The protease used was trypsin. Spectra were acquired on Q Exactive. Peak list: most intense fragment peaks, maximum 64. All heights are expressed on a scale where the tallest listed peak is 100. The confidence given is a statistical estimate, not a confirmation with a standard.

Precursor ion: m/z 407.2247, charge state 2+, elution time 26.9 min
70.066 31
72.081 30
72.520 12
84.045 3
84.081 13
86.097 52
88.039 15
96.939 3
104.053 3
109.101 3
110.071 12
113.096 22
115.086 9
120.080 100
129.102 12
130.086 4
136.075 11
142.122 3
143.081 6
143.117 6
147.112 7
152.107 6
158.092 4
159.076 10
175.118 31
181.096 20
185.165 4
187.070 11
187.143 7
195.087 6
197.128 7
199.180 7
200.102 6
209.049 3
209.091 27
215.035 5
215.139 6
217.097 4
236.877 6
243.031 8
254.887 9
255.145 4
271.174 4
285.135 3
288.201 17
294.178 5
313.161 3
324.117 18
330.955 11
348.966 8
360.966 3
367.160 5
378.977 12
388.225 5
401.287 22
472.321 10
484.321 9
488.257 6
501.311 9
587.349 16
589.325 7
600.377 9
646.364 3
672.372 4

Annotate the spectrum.
175.118 -> y1, 288.201 -> y2, 401.287 -> y3, 472.321 -> y4, 587.349 -> y5, 294.178 -> y5++, 158.092 -> y1-NH3, 271.174 -> y2-NH3, 209.091 -> b2-H2O, 324.117 -> b3-H2O, 70.066 -> imm P, 84.045 -> imm E-H2O, 86.097 -> imm L/I, 88.039 -> imm D

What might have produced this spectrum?
EPDALLR, 0.99